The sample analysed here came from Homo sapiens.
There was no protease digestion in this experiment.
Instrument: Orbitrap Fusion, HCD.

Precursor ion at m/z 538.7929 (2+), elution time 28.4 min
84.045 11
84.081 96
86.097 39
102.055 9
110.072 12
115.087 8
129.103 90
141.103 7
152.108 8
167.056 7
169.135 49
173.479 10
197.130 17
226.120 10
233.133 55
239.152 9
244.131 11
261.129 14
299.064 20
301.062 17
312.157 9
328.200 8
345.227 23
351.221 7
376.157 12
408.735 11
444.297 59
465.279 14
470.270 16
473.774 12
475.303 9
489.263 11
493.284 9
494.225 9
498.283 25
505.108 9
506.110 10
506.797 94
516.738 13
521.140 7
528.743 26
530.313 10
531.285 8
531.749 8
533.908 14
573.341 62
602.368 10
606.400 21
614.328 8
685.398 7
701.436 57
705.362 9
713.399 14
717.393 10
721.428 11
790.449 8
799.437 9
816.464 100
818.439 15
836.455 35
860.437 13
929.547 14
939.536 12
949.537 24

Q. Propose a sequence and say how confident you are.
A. M(ox)LDKEVRAV
Assignment confidence: firm, 99%

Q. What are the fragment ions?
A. 345.227 [y3] | 444.297 [y4] | 573.341 [y5] | 701.436 [y6] | 351.221 [y6 2+] | 816.464 [y7] | 408.735 [y7 2+] | 929.547 [y8] | 465.279 [y8 2+] | 261.129 [b2] | 376.157 [b3] | 328.200 [y3-NH3] | 799.437 [y7-NH3] | 197.130 [b2-CH4SO] | 312.157 [b3-CH4SO] | 233.133 [a2] | 506.797 [precursor-CH4SO 2+] | 84.045 [immonium E-H2O] | 84.081 [immonium K-NH3] | 86.097 [immonium L/I] | 102.055 [immonium E]